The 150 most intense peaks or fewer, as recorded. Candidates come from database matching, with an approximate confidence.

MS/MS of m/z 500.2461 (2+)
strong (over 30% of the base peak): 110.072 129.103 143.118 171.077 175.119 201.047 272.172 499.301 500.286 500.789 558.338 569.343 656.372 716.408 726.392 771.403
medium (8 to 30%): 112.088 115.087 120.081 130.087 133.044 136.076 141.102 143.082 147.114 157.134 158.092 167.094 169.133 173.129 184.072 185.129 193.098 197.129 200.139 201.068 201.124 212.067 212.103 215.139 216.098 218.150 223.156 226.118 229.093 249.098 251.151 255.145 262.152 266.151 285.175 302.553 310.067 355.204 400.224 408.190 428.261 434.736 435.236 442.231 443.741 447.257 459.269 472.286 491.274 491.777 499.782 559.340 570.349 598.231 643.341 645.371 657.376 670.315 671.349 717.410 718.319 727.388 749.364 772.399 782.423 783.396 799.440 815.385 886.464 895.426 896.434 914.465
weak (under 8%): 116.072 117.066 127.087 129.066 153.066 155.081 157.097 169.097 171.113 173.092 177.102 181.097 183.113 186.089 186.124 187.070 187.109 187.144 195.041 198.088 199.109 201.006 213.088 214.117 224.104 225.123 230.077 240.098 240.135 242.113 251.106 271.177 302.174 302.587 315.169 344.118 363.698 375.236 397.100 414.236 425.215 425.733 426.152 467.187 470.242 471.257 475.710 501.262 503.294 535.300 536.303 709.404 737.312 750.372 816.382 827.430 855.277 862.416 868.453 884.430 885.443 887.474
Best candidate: NNDSPTVPR
Confidence: confident, 99%
Alternative assignments: none
Chemical formula: C40H66N14O16; Mass error: -0.5 ppm; Explained intensity: 16%; Cleavages seen: 7 of 8; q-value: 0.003
Fragment ions:
112.09  R-NH3 immonium
158.09  y1-NH3
175.12  y1
212.07  b2-NH3
229.09  b2
255.15  y2-NH3
272.17  y2
285.18  y5^2
344.12  b3
472.29  y4
569.34  y5
570.35  y5 13C
656.37  y6
657.38  y6 13C
771.40  y7
885.44  y8

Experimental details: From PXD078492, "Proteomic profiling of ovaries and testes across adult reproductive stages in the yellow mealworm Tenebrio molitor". Derived from Tenebrio molitor. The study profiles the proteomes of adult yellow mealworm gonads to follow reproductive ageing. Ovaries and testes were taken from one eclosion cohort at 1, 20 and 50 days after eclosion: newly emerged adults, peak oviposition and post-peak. Sample conditions: material: ovary; time: 1 days post-eclosion. Digested with trypsin. Spectra from Q Exactive HF, fragmentation method HCD.